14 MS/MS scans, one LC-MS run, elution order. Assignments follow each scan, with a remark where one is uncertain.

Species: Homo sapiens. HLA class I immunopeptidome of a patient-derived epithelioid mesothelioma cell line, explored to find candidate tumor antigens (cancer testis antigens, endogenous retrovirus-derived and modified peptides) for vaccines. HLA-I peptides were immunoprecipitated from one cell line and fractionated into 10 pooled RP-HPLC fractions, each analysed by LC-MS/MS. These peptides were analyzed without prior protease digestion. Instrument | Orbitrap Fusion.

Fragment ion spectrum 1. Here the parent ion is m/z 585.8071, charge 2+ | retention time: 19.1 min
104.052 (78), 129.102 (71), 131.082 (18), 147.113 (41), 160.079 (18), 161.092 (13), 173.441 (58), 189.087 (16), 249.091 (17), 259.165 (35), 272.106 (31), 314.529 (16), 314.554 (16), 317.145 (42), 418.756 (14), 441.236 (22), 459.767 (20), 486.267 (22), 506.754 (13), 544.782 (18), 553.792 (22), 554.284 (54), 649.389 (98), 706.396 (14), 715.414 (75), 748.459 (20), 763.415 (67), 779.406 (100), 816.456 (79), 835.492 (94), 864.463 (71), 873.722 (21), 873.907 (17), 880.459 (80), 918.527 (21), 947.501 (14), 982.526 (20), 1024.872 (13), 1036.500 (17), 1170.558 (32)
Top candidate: STM(ox)SVSSKVTK (confidence 98%)
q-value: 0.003 | Precursor neutral mass: 1169.600 Da | Stretches of unproven order: S1-T2, S6-T10
Explained peaks:
104.052 78 imm M
129.102 71 y1-H2O
131.082 18 ?
147.113 41 y1
160.079 18 ?
161.092 13 a2
173.441 58 ?
189.087 16 b2
249.091 17 ?
259.165 35 ?
272.106 31 ?
314.529 16 ?
314.554 16 ?
317.145 42 ?
418.756 14 ?
441.236 22 ?
459.767 20 ?
486.267 22 ?
506.754 13 ?
544.782 18 ?
553.792 22 ?
554.284 54 ?
649.389 98 y6
706.396 14 ?
715.414 75 ?
748.459 20 y7
763.415 67 ?
779.406 100 ?
816.456 79 ?
835.492 94 y8
864.463 71 ?
873.722 21 ?
873.907 17 ?
880.459 80 ?
918.527 21 y9-CH4SO
947.501 14 ?
982.526 20 y9
1024.872 13 ?
1036.500 17 ?
1170.558 32 ?

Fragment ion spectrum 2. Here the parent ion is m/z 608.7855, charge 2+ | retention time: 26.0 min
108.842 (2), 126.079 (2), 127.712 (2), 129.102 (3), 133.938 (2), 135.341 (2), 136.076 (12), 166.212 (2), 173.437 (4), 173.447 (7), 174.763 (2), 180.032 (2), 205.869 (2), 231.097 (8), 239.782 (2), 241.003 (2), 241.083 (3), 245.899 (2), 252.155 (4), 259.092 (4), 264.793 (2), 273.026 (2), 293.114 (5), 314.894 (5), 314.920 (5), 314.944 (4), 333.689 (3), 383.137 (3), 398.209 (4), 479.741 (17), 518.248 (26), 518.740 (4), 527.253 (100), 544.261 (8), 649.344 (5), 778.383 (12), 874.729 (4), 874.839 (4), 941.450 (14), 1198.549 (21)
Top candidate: unassigned
Precursor neutral mass: 1215.556 Da

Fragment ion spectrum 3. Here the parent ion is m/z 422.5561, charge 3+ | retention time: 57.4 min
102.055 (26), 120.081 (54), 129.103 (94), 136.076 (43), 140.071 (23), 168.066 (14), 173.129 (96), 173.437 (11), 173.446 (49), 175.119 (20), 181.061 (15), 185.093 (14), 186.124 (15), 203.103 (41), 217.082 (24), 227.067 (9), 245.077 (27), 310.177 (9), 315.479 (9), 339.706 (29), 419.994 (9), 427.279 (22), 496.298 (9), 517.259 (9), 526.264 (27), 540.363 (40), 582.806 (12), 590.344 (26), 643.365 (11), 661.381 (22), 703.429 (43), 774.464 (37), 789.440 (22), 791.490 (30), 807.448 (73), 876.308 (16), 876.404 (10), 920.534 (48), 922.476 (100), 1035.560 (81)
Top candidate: TEDEAYLRRI (confidence 90%)
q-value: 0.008 | Precursor neutral mass: 1264.646 Da | Stretches of unproven order: A5-I10
Explained peaks:
102.055 26 imm E
120.081 54 ?
129.103 94 ?
136.076 43 imm Y
140.071 23 ?
168.066 14 ?
173.129 96 ?
173.437 11 ?
173.446 49 ?
175.119 20 ?
181.061 15 ?
185.093 14 ?
186.124 15 ?
203.103 41 a2
217.082 24 ?
227.067 9 ?
245.077 27 ?
310.177 9 ?
315.479 9 ?
339.706 29 ?
419.994 9 ?
427.279 22 y3-NH3
496.298 9 ?
517.259 9 ?
526.264 27 ?
540.363 40 y4-NH3
582.806 12 y9++
590.344 26 ?
643.365 11 ?
661.381 22 ?
703.429 43 y5-NH3
774.464 37 y6-NH3
789.440 22 ?
791.490 30 y6
807.448 73 ?
876.308 16 ?
876.404 10 ?
920.534 48 y7
922.476 100 ?
1035.560 81 y8

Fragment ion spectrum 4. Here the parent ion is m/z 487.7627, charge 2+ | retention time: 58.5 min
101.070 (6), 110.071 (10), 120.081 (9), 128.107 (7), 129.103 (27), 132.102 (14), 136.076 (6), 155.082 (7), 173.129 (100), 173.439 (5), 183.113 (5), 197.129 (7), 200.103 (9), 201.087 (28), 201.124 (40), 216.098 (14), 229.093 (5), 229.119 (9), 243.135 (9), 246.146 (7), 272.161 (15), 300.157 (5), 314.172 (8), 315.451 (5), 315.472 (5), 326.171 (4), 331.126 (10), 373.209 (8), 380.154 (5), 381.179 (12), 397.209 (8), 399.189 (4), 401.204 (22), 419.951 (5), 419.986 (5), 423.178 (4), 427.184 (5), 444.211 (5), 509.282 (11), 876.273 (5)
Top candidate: no confident match
Precursor neutral mass: 973.511 Da

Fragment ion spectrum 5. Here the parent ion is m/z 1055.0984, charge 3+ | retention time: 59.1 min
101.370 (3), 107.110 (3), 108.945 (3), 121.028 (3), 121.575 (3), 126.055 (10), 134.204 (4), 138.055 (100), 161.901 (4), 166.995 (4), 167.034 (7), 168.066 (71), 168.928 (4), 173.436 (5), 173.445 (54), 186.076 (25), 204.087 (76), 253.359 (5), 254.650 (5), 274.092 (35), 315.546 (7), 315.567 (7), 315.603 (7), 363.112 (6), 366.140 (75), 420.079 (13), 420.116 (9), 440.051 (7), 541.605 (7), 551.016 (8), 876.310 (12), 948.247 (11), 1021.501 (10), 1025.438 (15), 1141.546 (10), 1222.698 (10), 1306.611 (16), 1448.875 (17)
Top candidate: no peptide assigned
Precursor neutral mass: 3162.273 Da

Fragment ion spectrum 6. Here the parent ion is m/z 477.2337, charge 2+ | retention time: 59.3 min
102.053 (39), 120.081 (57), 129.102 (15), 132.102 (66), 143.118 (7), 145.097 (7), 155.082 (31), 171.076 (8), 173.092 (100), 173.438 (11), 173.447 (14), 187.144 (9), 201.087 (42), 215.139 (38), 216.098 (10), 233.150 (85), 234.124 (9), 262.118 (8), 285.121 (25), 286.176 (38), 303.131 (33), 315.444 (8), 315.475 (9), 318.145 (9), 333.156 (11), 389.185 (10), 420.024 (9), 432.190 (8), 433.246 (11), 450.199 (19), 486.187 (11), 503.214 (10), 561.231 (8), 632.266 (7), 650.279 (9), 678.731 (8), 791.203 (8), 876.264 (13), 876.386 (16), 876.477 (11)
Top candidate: AESTNFATL (confidence 95%)
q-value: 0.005 | Precursor neutral mass: 952.453 Da | Stretches of unproven order: A1-E2, S3-N5
Explained peaks:
102.053 39 ?
120.081 57 imm F
129.102 15 ?
132.102 66 y1
143.118 7 ?
145.097 7 ?
155.082 31 ?
171.076 8 ?
173.092 100 a2
173.438 11 ?
173.447 14 ?
187.144 9 ?
201.087 42 b2
215.139 38 y2-H2O
216.098 10 TN internal
233.150 85 y2
234.124 9 NF-CO internal
262.118 8 NF internal
285.121 25 STN-H2O internal
286.176 38 y3-H2O
303.131 33 STN internal
315.444 8 ?
315.475 9 ?
318.145 9 ?
333.156 11 NFA internal
389.185 10 ?
420.024 9 ?
432.190 8 ?
433.246 11 y4-H2O
450.199 19 STNF internal
486.187 11 b5-NH3
503.214 10 b5
561.231 8 ?
632.266 7 b6-H2O
650.279 9 b6
678.731 8 ?
791.203 8 ?
876.264 13 ?
876.386 16 ?
876.477 11 ?

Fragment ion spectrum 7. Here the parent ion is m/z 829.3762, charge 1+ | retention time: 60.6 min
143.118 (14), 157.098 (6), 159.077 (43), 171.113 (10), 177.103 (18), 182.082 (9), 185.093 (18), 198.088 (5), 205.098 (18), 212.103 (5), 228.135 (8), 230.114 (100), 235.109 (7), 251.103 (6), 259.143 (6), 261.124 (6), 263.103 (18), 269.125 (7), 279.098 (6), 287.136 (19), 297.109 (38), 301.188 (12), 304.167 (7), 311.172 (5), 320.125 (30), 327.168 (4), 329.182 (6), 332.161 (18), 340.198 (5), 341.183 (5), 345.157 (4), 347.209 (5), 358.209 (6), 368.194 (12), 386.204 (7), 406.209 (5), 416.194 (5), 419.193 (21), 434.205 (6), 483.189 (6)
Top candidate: SAAVGFDY (confidence 95%)
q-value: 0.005 | Precursor neutral mass: 828.369 Da | Stretches of unproven order: S1-A2
Explained peaks:
143.118 14 AV-CO internal
157.098 6 VG internal
159.077 43 b2
171.113 10 AV internal
177.103 18 GF-CO internal
182.082 9 y1
185.093 18 ?
198.088 5 ?
205.098 18 GF internal
212.103 5 ?
228.135 8 AVG internal
230.114 100 b3
235.109 7 FD-CO internal
251.103 6 ?
259.143 6 ?
261.124 6 ?
263.103 18 FD internal
269.125 7 ?
279.098 6 y2-H2O
287.136 19 ?
297.109 38 y2
301.188 12 a4
304.167 7 VGF internal
311.172 5 b4-H2O
320.125 30 GFD internal
327.168 4 ?
329.182 6 b4
332.161 18 ?
340.198 5 ?
341.183 5 ?
345.157 4 ?
347.209 5 ?
358.209 6 a5
368.194 12 b5-H2O
386.204 7 b5
406.209 5 ?
416.194 5 ?
419.193 21 VGFD internal
434.205 6 ?
483.189 6 y4-H2O

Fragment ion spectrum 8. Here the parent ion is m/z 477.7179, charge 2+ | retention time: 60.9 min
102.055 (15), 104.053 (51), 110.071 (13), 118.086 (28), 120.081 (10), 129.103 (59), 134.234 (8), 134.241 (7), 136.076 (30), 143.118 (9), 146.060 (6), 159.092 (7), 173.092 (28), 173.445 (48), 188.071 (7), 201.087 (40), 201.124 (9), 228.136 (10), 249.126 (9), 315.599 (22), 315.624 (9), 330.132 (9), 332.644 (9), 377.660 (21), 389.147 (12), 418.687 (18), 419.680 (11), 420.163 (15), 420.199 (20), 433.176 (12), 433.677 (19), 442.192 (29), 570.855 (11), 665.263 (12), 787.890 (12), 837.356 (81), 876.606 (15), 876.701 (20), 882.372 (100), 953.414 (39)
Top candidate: no confident match
Precursor neutral mass: 953.421 Da

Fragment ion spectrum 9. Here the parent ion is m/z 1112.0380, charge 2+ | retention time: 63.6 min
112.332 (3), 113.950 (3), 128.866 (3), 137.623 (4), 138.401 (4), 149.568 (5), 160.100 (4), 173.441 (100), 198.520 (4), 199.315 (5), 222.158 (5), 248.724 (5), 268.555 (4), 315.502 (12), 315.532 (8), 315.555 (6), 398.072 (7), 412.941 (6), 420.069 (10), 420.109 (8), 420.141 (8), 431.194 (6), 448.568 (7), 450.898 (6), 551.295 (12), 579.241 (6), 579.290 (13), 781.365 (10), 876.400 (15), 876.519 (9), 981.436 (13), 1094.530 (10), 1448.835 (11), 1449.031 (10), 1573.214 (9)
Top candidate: no confident match
Precursor neutral mass: 2222.061 Da

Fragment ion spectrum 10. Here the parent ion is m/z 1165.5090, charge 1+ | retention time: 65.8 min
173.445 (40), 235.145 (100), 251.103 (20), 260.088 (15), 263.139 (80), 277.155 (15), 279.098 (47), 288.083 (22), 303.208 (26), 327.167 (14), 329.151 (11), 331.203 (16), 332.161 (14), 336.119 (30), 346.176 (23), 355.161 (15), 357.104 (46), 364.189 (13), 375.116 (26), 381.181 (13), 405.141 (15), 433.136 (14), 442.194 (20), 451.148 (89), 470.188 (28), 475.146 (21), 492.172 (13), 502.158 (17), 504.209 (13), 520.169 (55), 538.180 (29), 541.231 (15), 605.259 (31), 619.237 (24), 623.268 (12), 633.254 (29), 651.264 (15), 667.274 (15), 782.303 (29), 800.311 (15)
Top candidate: YVYDGDSIYA (confidence 80%)
Precursor neutral mass: 1164.502 Da
Explained peaks:
173.445 40 ?
235.145 100 a2
251.103 20 ?
260.088 15 GDS internal
263.139 80 b2
277.155 15 ?
279.098 47 ?
288.083 22 DGD internal
303.208 26 ?
327.167 14 ?
329.151 11 ?
331.203 16 ?
332.161 14 ?
336.119 30 YDG internal
346.176 23 SIY-H2O internal
355.161 15 ?
357.104 46 ?
364.189 13 SIY internal
375.116 26 DGDS internal
381.181 13 ?
405.141 15 ?
433.136 14 ?
442.194 20 ?
451.148 89 YDGD internal
470.188 28 ?
475.146 21 ?
492.172 13 ?
502.158 17 ?
504.209 13 ?
520.169 55 ?
538.180 29 ?
541.231 15 b4
605.259 31 ?
619.237 24 ?
623.268 12 ?
633.254 29 ?
651.264 15 ?
667.274 15 ?
782.303 29 b7-H2O
800.311 15 b7

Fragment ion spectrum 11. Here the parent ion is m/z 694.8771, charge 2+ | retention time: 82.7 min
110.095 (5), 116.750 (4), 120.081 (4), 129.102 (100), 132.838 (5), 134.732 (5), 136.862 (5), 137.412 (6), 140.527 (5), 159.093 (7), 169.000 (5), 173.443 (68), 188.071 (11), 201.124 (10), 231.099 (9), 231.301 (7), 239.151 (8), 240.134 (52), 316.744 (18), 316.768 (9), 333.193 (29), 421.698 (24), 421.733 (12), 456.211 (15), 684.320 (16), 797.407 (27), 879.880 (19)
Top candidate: unassigned
Precursor neutral mass: 1387.740 Da

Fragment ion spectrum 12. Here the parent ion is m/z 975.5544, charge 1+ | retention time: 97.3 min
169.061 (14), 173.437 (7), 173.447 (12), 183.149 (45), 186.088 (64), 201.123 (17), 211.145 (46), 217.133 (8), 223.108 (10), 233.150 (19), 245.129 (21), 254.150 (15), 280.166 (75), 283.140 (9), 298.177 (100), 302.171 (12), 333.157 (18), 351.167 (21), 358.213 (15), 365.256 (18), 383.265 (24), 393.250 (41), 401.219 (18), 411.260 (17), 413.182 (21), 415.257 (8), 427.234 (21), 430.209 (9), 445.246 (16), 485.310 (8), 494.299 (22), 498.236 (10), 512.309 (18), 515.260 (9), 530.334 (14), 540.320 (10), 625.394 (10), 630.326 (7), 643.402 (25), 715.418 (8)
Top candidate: GQFPLSITL (confidence 90%)
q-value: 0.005 | Precursor neutral mass: 974.547 Da | Stretches of unproven order: G1-Q2, L5-S6, T8-L9
Explained peaks:
169.061 14 ?
173.437 7 ?
173.447 12 ?
183.149 45 ?
186.088 64 b2
201.123 17 ?
211.145 46 ?
217.133 8 ?
223.108 10 ?
233.150 19 y2
245.129 21 ?
254.150 15 ?
280.166 75 PLS-H2O internal
283.140 9 ?
298.177 100 PLS internal
302.171 12 SIT internal
333.157 18 b3
351.167 21 ?
358.213 15 FPL internal
365.256 18 ?
383.265 24 ?
393.250 41 ?
401.219 18 ?
411.260 17 PLSI internal
413.182 21 b4-NH3
415.257 8 y4-H2O
427.234 21 ?
430.209 9 b4
445.246 16 FPLS internal
485.310 8 ?
494.299 22 ?
498.236 10 ?
512.309 18 PLSIT internal
515.260 9 ?
530.334 14 ?
540.320 10 ?
625.394 10 y6-H2O
630.326 7 b6
643.402 25 y6
715.418 8 ?

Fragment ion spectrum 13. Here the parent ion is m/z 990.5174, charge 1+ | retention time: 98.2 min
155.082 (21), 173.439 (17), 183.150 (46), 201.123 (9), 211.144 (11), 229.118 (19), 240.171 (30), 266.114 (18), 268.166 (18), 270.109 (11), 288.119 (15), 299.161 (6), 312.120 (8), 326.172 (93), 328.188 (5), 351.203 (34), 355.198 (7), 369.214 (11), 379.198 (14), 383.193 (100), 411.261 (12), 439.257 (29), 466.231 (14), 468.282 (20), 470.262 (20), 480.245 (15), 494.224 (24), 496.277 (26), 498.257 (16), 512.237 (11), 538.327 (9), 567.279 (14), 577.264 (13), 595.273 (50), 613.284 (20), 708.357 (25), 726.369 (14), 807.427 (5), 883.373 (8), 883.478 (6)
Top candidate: TEGPIDLVF (confidence 95%)
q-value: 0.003 | Precursor neutral mass: 989.510 Da | Stretches of unproven order: T1-G3, P4-I5, V8-F9
Explained peaks:
155.082 21 ?
173.439 17 ?
183.150 46 ?
201.123 9 ?
211.144 11 ?
229.118 19 ?
240.171 30 ?
266.114 18 ?
268.166 18 ?
270.109 11 ?
288.119 15 b3
299.161 6 ?
312.120 8 ?
326.172 93 ?
328.188 5 ?
351.203 34 ?
355.198 7 ?
369.214 11 ?
379.198 14 ?
383.193 100 ?
411.261 12 ?
439.257 29 ?
466.231 14 ?
468.282 20 ?
470.262 20 a5
480.245 15 b5-H2O
494.224 24 ?
496.277 26 ?
498.257 16 b5
512.237 11 ?
538.327 9 ?
567.279 14 ?
577.264 13 ?
595.273 50 b6-H2O
613.284 20 b6
708.357 25 b7-H2O
726.369 14 b7
807.427 5 b8-H2O
883.373 8 ?
883.478 6 ?

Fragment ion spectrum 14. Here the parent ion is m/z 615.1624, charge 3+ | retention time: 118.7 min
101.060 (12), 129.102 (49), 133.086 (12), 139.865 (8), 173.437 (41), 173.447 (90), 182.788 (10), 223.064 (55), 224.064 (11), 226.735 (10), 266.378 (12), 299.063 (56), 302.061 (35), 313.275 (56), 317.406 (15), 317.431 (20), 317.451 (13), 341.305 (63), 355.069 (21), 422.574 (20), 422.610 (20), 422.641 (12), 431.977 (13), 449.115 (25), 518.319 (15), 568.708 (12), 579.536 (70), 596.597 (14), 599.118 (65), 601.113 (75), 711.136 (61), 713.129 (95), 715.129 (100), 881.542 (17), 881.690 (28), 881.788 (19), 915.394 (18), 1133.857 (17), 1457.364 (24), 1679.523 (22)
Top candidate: no reliable match
Precursor neutral mass: 1842.465 Da